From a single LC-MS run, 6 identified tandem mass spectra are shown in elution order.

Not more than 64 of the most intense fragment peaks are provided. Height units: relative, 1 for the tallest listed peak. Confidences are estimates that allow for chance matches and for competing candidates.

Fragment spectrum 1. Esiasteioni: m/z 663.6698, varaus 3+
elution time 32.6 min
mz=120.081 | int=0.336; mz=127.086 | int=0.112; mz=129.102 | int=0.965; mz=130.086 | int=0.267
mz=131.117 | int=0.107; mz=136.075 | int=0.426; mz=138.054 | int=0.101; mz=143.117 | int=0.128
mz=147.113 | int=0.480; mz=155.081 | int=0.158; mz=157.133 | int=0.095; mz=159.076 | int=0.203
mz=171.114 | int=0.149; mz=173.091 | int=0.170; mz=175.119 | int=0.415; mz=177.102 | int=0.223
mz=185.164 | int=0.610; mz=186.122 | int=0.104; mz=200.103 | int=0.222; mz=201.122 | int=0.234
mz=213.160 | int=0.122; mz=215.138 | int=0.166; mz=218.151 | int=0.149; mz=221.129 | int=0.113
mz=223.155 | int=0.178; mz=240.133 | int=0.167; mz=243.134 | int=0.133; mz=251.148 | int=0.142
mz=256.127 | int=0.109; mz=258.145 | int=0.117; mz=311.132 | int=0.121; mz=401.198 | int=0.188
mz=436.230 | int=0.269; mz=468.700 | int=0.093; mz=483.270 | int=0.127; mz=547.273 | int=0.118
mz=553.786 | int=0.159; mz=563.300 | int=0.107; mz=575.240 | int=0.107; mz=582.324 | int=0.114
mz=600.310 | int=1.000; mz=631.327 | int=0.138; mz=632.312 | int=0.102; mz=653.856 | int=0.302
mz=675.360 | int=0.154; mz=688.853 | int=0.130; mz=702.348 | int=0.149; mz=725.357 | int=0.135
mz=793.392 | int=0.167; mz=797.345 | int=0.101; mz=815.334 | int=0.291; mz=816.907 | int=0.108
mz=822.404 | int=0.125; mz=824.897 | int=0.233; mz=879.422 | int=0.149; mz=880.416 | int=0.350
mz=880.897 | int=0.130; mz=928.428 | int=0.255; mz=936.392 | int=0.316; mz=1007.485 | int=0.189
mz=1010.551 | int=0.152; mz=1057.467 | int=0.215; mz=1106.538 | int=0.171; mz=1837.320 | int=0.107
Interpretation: VLQAQDDIVNAM(+15.99)KEEAAK
Reliability: 99%
Also possible: none
Modifications: oxidation on M12
Precursor mass error: -0.4 ppm
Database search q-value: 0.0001
Measured neutral mass: 1987.988 Da
Ion assignments:
mz=120.081 | int=0.336 | ion=?; mz=127.086 | int=0.112 | ion=?; mz=129.102 | int=0.965 | ion=y1-H2O; mz=130.086 | int=0.267 | ion=y1-NH3
mz=131.117 | int=0.107 | ion=?; mz=136.075 | int=0.426 | ion=?; mz=138.054 | int=0.101 | ion=?; mz=143.117 | int=0.128 | ion=?
mz=147.113 | int=0.480 | ion=y1; mz=155.081 | int=0.158 | ion=?; mz=157.133 | int=0.095 | ion=?; mz=159.076 | int=0.203 | ion=?
mz=171.114 | int=0.149 | ion=?; mz=173.091 | int=0.170 | ion=?; mz=175.119 | int=0.415 | ion=?; mz=177.102 | int=0.223 | ion=?
mz=185.164 | int=0.610 | ion=a2; mz=186.122 | int=0.104 | ion=?; mz=200.103 | int=0.222 | ion=?; mz=201.122 | int=0.234 | ion=y2-NH3
mz=213.160 | int=0.122 | ion=b2; mz=215.138 | int=0.166 | ion=?; mz=218.151 | int=0.149 | ion=y2; mz=221.129 | int=0.113 | ion=?
mz=223.155 | int=0.178 | ion=?; mz=240.133 | int=0.167 | ion=?; mz=243.134 | int=0.133 | ion=?; mz=251.148 | int=0.142 | ion=?
mz=256.127 | int=0.109 | ion=?; mz=258.145 | int=0.117 | ion=?; mz=311.132 | int=0.121 | ion=?; mz=401.198 | int=0.188 | ion=y4-NH3
mz=436.230 | int=0.269 | ion=?; mz=468.700 | int=0.093 | ion=?; mz=483.270 | int=0.127 | ion=?; mz=547.273 | int=0.118 | ion=y5
mz=553.786 | int=0.159 | ion=y10++; mz=563.300 | int=0.107 | ion=?; mz=575.240 | int=0.107 | ion=?; mz=582.324 | int=0.114 | ion=?
mz=600.310 | int=1.000 | ion=?; mz=631.327 | int=0.138 | ion=?; mz=632.312 | int=0.102 | ion=?; mz=653.856 | int=0.302 | ion=?
mz=675.360 | int=0.154 | ion=y6; mz=688.853 | int=0.130 | ion=?; mz=702.348 | int=0.149 | ion=?; mz=725.357 | int=0.135 | ion=y13++
mz=793.392 | int=0.167 | ion=?; mz=797.345 | int=0.101 | ion=?; mz=815.334 | int=0.291 | ion=?; mz=816.907 | int=0.108 | ion=?
mz=822.404 | int=0.125 | ion=y7; mz=824.897 | int=0.233 | ion=y15++; mz=879.422 | int=0.149 | ion=?; mz=880.416 | int=0.350 | ion=y16-NH3++
mz=880.897 | int=0.130 | ion=?; mz=928.428 | int=0.255 | ion=?; mz=936.392 | int=0.316 | ion=?; mz=1007.485 | int=0.189 | ion=y9
mz=1010.551 | int=0.152 | ion=?; mz=1057.467 | int=0.215 | ion=?; mz=1106.538 | int=0.171 | ion=y10; mz=1837.320 | int=0.107 | ion=?

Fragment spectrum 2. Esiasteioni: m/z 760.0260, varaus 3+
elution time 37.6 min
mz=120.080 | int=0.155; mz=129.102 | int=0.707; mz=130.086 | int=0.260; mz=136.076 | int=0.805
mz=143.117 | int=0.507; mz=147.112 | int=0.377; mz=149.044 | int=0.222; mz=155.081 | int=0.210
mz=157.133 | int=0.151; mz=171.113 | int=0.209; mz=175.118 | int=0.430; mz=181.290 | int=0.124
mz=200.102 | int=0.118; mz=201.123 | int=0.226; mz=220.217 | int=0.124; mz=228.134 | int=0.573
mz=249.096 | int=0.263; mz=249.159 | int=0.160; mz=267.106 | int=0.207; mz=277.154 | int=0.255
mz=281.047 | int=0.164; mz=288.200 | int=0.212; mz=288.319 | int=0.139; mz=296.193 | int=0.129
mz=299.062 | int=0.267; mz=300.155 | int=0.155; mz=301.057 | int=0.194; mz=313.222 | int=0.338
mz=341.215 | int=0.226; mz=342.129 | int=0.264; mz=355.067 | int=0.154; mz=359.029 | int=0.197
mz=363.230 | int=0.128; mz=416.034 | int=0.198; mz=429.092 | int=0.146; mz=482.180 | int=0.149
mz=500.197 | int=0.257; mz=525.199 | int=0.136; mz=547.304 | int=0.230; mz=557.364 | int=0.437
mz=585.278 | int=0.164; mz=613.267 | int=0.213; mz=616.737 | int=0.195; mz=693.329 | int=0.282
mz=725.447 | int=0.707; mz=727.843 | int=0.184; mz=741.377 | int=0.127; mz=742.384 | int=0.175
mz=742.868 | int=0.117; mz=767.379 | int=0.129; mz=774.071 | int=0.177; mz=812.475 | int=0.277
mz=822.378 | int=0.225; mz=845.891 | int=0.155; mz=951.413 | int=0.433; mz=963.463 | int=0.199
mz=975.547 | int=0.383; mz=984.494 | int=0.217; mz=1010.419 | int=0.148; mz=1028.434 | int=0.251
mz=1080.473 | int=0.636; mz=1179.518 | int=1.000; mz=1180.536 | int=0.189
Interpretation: VGDGDTGPNTGGM(+15.99)GAYSPAPVLTK
Reliability: 90%
Also possible: none
Modifications: oxidation on M13
Precursor mass error: -0.9 ppm
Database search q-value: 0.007
Measured neutral mass: 2277.056 Da
Ion assignments:
mz=120.080 | int=0.155 | ion=?; mz=129.102 | int=0.707 | ion=a2; mz=130.086 | int=0.260 | ion=y1-NH3; mz=136.076 | int=0.805 | ion=imm(Y)
mz=143.117 | int=0.507 | ion=?; mz=147.112 | int=0.377 | ion=y1; mz=149.044 | int=0.222 | ion=?; mz=155.081 | int=0.210 | ion=?
mz=157.133 | int=0.151 | ion=?; mz=171.113 | int=0.209 | ion=?; mz=175.118 | int=0.430 | ion=?; mz=181.290 | int=0.124 | ion=?
mz=200.102 | int=0.118 | ion=?; mz=201.123 | int=0.226 | ion=?; mz=220.217 | int=0.124 | ion=?; mz=228.134 | int=0.573 | ion=?
mz=249.096 | int=0.263 | ion=?; mz=249.159 | int=0.160 | ion=?; mz=267.106 | int=0.207 | ion=?; mz=277.154 | int=0.255 | ion=?
mz=281.047 | int=0.164 | ion=?; mz=288.200 | int=0.212 | ion=?; mz=288.319 | int=0.139 | ion=?; mz=296.193 | int=0.129 | ion=?
mz=299.062 | int=0.267 | ion=?; mz=300.155 | int=0.155 | ion=?; mz=301.057 | int=0.194 | ion=?; mz=313.222 | int=0.338 | ion=?
mz=341.215 | int=0.226 | ion=?; mz=342.129 | int=0.264 | ion=?; mz=355.067 | int=0.154 | ion=?; mz=359.029 | int=0.197 | ion=?
mz=363.230 | int=0.128 | ion=y7++; mz=416.034 | int=0.198 | ion=?; mz=429.092 | int=0.146 | ion=?; mz=482.180 | int=0.149 | ion=?
mz=500.197 | int=0.257 | ion=?; mz=525.199 | int=0.136 | ion=?; mz=547.304 | int=0.230 | ion=?; mz=557.364 | int=0.437 | ion=y5
mz=585.278 | int=0.164 | ion=?; mz=613.267 | int=0.213 | ion=?; mz=616.737 | int=0.195 | ion=?; mz=693.329 | int=0.282 | ion=?
mz=725.447 | int=0.707 | ion=y7; mz=727.843 | int=0.184 | ion=?; mz=741.377 | int=0.127 | ion=?; mz=742.384 | int=0.175 | ion=?
mz=742.868 | int=0.117 | ion=?; mz=767.379 | int=0.129 | ion=?; mz=774.071 | int=0.177 | ion=?; mz=812.475 | int=0.277 | ion=?
mz=822.378 | int=0.225 | ion=?; mz=845.891 | int=0.155 | ion=?; mz=951.413 | int=0.433 | ion=?; mz=963.463 | int=0.199 | ion=?
mz=975.547 | int=0.383 | ion=y9; mz=984.494 | int=0.217 | ion=?; mz=1010.419 | int=0.148 | ion=b12-H2O; mz=1028.434 | int=0.251 | ion=?
mz=1080.473 | int=0.636 | ion=?; mz=1179.518 | int=1.000 | ion=?; mz=1180.536 | int=0.189 | ion=?

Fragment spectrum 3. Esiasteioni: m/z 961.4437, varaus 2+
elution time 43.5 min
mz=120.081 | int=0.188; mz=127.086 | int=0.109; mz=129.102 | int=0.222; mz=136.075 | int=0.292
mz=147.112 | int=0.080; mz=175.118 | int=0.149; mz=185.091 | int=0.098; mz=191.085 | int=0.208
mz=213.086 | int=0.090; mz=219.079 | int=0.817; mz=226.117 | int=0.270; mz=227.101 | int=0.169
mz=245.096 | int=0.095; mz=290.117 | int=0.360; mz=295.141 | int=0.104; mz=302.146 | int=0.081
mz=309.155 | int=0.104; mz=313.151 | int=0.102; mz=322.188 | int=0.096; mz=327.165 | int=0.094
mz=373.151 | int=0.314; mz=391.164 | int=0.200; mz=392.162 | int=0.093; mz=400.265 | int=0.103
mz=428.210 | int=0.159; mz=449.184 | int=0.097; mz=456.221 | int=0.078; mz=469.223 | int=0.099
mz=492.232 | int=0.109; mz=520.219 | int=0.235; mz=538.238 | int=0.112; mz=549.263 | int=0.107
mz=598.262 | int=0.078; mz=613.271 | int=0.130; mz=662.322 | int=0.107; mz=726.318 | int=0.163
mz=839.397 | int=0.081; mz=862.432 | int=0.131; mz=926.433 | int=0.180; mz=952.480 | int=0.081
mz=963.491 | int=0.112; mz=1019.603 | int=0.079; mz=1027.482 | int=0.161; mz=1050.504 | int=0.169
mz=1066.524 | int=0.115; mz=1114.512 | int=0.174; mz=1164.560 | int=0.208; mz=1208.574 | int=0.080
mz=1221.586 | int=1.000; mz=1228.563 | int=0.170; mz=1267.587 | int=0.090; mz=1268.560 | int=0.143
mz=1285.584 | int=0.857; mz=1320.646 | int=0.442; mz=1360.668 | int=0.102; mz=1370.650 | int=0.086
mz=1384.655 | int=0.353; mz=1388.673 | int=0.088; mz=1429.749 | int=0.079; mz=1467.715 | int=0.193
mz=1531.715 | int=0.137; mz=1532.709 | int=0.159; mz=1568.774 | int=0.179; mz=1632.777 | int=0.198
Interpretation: M(+15.99)AATFVGNSTSIQEM(+15.99)FR
Reliability: 99%
Also possible: none
Modifications: oxidation on M1 and oxidation on M15
Precursor mass error: +1.0 ppm
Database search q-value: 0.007
Measured neutral mass: 1920.873 Da
Ion assignments:
mz=120.081 | int=0.188 | ion=imm(F); mz=127.086 | int=0.109 | ion=?; mz=129.102 | int=0.222 | ion=?; mz=136.075 | int=0.292 | ion=?
mz=147.112 | int=0.080 | ion=?; mz=175.118 | int=0.149 | ion=y1; mz=185.091 | int=0.098 | ion=?; mz=191.085 | int=0.208 | ion=a2
mz=213.086 | int=0.090 | ion=?; mz=219.079 | int=0.817 | ion=b2; mz=226.117 | int=0.270 | ion=b3-CH4SO; mz=227.101 | int=0.169 | ion=?
mz=245.096 | int=0.095 | ion=?; mz=290.117 | int=0.360 | ion=b3; mz=295.141 | int=0.104 | ion=?; mz=302.146 | int=0.081 | ion=?
mz=309.155 | int=0.104 | ion=?; mz=313.151 | int=0.102 | ion=?; mz=322.188 | int=0.096 | ion=y2; mz=327.165 | int=0.094 | ion=b4-CH4SO
mz=373.151 | int=0.314 | ion=b4-H2O; mz=391.164 | int=0.200 | ion=b4; mz=392.162 | int=0.093 | ion=?; mz=400.265 | int=0.103 | ion=?
mz=428.210 | int=0.159 | ion=?; mz=449.184 | int=0.097 | ion=?; mz=456.221 | int=0.078 | ion=?; mz=469.223 | int=0.099 | ion=y3
mz=492.232 | int=0.109 | ion=?; mz=520.219 | int=0.235 | ion=b5-H2O; mz=538.238 | int=0.112 | ion=b5; mz=549.263 | int=0.107 | ion=?
mz=598.262 | int=0.078 | ion=y4; mz=613.271 | int=0.130 | ion=?; mz=662.322 | int=0.107 | ion=y5-CH4SO; mz=726.318 | int=0.163 | ion=y5
mz=839.397 | int=0.081 | ion=y6; mz=862.432 | int=0.131 | ion=?; mz=926.433 | int=0.180 | ion=y7; mz=952.480 | int=0.081 | ion=?
mz=963.491 | int=0.112 | ion=y8-CH4SO; mz=1019.603 | int=0.079 | ion=?; mz=1027.482 | int=0.161 | ion=y8; mz=1050.504 | int=0.169 | ion=?
mz=1066.524 | int=0.115 | ion=?; mz=1114.512 | int=0.174 | ion=y9; mz=1164.560 | int=0.208 | ion=y10-CH4SO; mz=1208.574 | int=0.080 | ion=?
mz=1221.586 | int=1.000 | ion=y11-CH4SO; mz=1228.563 | int=0.170 | ion=y10; mz=1267.587 | int=0.090 | ion=y11-H2O; mz=1268.560 | int=0.143 | ion=y11-NH3
mz=1285.584 | int=0.857 | ion=y11; mz=1320.646 | int=0.442 | ion=y12-CH4SO; mz=1360.668 | int=0.102 | ion=?; mz=1370.650 | int=0.086 | ion=?
mz=1384.655 | int=0.353 | ion=y12; mz=1388.673 | int=0.088 | ion=?; mz=1429.749 | int=0.079 | ion=?; mz=1467.715 | int=0.193 | ion=y13-CH4SO
mz=1531.715 | int=0.137 | ion=y13; mz=1532.709 | int=0.159 | ion=y13 M+1; mz=1568.774 | int=0.179 | ion=y14-CH4SO; mz=1632.777 | int=0.198 | ion=y14

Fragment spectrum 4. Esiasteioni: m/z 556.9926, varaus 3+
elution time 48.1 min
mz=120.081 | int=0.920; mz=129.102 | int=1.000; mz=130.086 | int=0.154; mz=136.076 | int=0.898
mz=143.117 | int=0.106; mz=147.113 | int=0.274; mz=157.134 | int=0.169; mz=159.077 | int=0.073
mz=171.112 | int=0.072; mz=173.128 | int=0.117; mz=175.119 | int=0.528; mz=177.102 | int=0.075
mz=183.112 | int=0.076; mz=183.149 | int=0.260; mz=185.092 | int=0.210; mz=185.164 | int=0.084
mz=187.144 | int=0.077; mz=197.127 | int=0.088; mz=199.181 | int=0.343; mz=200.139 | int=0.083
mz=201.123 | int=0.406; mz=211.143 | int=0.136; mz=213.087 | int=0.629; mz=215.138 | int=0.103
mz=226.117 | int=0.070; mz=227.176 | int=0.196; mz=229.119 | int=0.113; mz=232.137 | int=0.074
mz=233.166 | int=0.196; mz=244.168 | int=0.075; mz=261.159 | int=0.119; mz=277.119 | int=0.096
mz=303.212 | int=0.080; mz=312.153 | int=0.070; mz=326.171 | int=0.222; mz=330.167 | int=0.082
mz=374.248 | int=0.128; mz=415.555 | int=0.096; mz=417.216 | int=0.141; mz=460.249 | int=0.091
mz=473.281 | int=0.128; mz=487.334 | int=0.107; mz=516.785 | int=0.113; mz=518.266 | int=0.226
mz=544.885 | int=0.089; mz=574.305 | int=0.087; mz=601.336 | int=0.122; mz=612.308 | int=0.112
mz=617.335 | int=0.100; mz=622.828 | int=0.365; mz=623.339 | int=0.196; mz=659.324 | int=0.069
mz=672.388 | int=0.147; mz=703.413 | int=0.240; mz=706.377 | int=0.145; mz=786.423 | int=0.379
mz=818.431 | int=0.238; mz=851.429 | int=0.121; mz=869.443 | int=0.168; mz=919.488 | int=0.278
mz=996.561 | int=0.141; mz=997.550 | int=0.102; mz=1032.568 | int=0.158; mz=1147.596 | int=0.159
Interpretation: IIFIGQPINAQVAQR at M+1
Reliability: 90%
Also possible: none
Modifications: none
Measured neutral mass: 1667.956 Da (M+1 peak)
Ion assignments:
mz=120.081 | int=0.920 | ion=imm(F); mz=129.102 | int=1.000 | ion=?; mz=130.086 | int=0.154 | ion=?; mz=136.076 | int=0.898 | ion=?
mz=143.117 | int=0.106 | ion=?; mz=147.113 | int=0.274 | ion=?; mz=157.134 | int=0.169 | ion=?; mz=159.077 | int=0.073 | ion=?
mz=171.112 | int=0.072 | ion=?; mz=173.128 | int=0.117 | ion=?; mz=175.119 | int=0.528 | ion=y1; mz=177.102 | int=0.075 | ion=?
mz=183.112 | int=0.076 | ion=?; mz=183.149 | int=0.260 | ion=?; mz=185.092 | int=0.210 | ion=?; mz=185.164 | int=0.084 | ion=?
mz=187.144 | int=0.077 | ion=?; mz=197.127 | int=0.088 | ion=?; mz=199.181 | int=0.343 | ion=a2; mz=200.139 | int=0.083 | ion=?
mz=201.123 | int=0.406 | ion=?; mz=211.143 | int=0.136 | ion=?; mz=213.087 | int=0.629 | ion=?; mz=215.138 | int=0.103 | ion=?
mz=226.117 | int=0.070 | ion=?; mz=227.176 | int=0.196 | ion=b2; mz=229.119 | int=0.113 | ion=?; mz=232.137 | int=0.074 | ion=?
mz=233.166 | int=0.196 | ion=?; mz=244.168 | int=0.075 | ion=?; mz=261.159 | int=0.119 | ion=?; mz=277.119 | int=0.096 | ion=?
mz=303.212 | int=0.080 | ion=?; mz=312.153 | int=0.070 | ion=?; mz=326.171 | int=0.222 | ion=?; mz=330.167 | int=0.082 | ion=?
mz=374.248 | int=0.128 | ion=b3; mz=415.555 | int=0.096 | ion=?; mz=417.216 | int=0.141 | ion=?; mz=460.249 | int=0.091 | ion=?
mz=473.281 | int=0.128 | ion=y4; mz=487.334 | int=0.107 | ion=b4; mz=516.785 | int=0.113 | ion=?; mz=518.266 | int=0.226 | ion=?
mz=544.885 | int=0.089 | ion=?; mz=574.305 | int=0.087 | ion=?; mz=601.336 | int=0.122 | ion=y5; mz=612.308 | int=0.112 | ion=?
mz=617.335 | int=0.100 | ion=?; mz=622.828 | int=0.365 | ion=?; mz=623.339 | int=0.196 | ion=?; mz=659.324 | int=0.069 | ion=?
mz=672.388 | int=0.147 | ion=y6; mz=703.413 | int=0.240 | ion=?; mz=706.377 | int=0.145 | ion=?; mz=786.423 | int=0.379 | ion=y7
mz=818.431 | int=0.238 | ion=?; mz=851.429 | int=0.121 | ion=?; mz=869.443 | int=0.168 | ion=?; mz=919.488 | int=0.278 | ion=?
mz=996.561 | int=0.141 | ion=y9; mz=997.550 | int=0.102 | ion=?; mz=1032.568 | int=0.158 | ion=?; mz=1147.596 | int=0.159 | ion=?

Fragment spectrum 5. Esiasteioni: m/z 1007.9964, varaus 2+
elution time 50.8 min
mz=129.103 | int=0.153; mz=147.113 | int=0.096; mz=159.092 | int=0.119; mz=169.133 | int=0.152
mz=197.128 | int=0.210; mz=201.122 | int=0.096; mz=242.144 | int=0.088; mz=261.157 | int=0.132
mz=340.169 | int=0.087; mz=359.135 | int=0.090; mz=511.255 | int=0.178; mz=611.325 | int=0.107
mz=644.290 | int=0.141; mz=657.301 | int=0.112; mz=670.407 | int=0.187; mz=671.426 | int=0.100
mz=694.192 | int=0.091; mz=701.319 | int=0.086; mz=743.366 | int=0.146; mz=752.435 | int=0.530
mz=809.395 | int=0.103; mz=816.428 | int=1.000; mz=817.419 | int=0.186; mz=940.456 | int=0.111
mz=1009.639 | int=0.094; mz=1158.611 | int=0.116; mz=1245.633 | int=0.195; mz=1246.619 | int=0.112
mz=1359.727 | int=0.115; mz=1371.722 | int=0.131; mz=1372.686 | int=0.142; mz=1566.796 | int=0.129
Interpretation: GWDQGILGSDGIPPM(+15.99)LTGGK
Reliability: 90%
Also possible: none
Modifications: oxidation on M15
Precursor mass error: -2.3 ppm
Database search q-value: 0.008
Measured neutral mass: 2013.978 Da
Ion assignments:
mz=129.103 | int=0.153 | ion=y1-H2O; mz=147.113 | int=0.096 | ion=y1; mz=159.092 | int=0.119 | ion=imm(W); mz=169.133 | int=0.152 | ion=?
mz=197.128 | int=0.210 | ion=?; mz=201.122 | int=0.096 | ion=?; mz=242.144 | int=0.088 | ion=?; mz=261.157 | int=0.132 | ion=y3
mz=340.169 | int=0.087 | ion=?; mz=359.135 | int=0.090 | ion=b3; mz=511.255 | int=0.178 | ion=?; mz=611.325 | int=0.107 | ion=?
mz=644.290 | int=0.141 | ion=?; mz=657.301 | int=0.112 | ion=b6; mz=670.407 | int=0.187 | ion=?; mz=671.426 | int=0.100 | ion=?
mz=694.192 | int=0.091 | ion=?; mz=701.319 | int=0.086 | ion=?; mz=743.366 | int=0.146 | ion=?; mz=752.435 | int=0.530 | ion=y8-CH4SO
mz=809.395 | int=0.103 | ion=b8-H2O; mz=816.428 | int=1.000 | ion=y8; mz=817.419 | int=0.186 | ion=?; mz=940.456 | int=0.111 | ion=?
mz=1009.639 | int=0.094 | ion=?; mz=1158.611 | int=0.116 | ion=?; mz=1245.633 | int=0.195 | ion=y13; mz=1246.619 | int=0.112 | ion=?
mz=1359.727 | int=0.115 | ion=?; mz=1371.722 | int=0.131 | ion=?; mz=1372.686 | int=0.142 | ion=?; mz=1566.796 | int=0.129 | ion=?

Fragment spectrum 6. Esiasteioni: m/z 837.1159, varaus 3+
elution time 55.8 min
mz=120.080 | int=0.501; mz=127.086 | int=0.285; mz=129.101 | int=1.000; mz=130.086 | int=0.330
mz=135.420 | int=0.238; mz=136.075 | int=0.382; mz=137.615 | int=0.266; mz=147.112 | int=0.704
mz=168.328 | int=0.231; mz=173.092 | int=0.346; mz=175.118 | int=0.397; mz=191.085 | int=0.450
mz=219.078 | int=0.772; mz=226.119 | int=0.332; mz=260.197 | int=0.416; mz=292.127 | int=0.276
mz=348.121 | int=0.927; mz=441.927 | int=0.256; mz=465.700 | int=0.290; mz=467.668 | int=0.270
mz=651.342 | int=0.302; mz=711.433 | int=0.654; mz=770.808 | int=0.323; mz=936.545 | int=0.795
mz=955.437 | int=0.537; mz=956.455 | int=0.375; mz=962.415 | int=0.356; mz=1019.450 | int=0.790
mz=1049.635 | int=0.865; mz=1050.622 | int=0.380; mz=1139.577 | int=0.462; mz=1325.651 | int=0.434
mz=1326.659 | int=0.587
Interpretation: KLQDILPQIISQLGPDNM(+15.99)DNLK
Reliability: 90%
Also possible: none
Modifications: oxidation on M18
Precursor mass error: +0.0 ppm
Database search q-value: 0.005
Measured neutral mass: 2508.326 Da
Ion assignments:
mz=120.080 | int=0.501 | ion=?; mz=127.086 | int=0.285 | ion=?; mz=129.101 | int=1.000 | ion=y1-H2O; mz=130.086 | int=0.330 | ion=y1-NH3
mz=135.420 | int=0.238 | ion=?; mz=136.075 | int=0.382 | ion=?; mz=137.615 | int=0.266 | ion=?; mz=147.112 | int=0.704 | ion=y1
mz=168.328 | int=0.231 | ion=?; mz=173.092 | int=0.346 | ion=?; mz=175.118 | int=0.397 | ion=?; mz=191.085 | int=0.450 | ion=?
mz=219.078 | int=0.772 | ion=?; mz=226.119 | int=0.332 | ion=?; mz=260.197 | int=0.416 | ion=y2; mz=292.127 | int=0.276 | ion=?
mz=348.121 | int=0.927 | ion=?; mz=441.927 | int=0.256 | ion=?; mz=465.700 | int=0.290 | ion=?; mz=467.668 | int=0.270 | ion=?
mz=651.342 | int=0.302 | ion=?; mz=711.433 | int=0.654 | ion=b6; mz=770.808 | int=0.323 | ion=?; mz=936.545 | int=0.795 | ion=b8
mz=955.437 | int=0.537 | ion=y9-CH4SO; mz=956.455 | int=0.375 | ion=?; mz=962.415 | int=0.356 | ion=y8; mz=1019.450 | int=0.790 | ion=y9
mz=1049.635 | int=0.865 | ion=b9; mz=1050.622 | int=0.380 | ion=?; mz=1139.577 | int=0.462 | ion=?; mz=1325.651 | int=0.434 | ion=?
mz=1326.659 | int=0.587 | ion=?

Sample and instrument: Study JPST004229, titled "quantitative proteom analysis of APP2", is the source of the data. Sample organism: Arabidopsis thaliana. The digestion used trypsin. Fragmentation was carried out by HCD, with Orbitrap Exploris 480 as the instrument.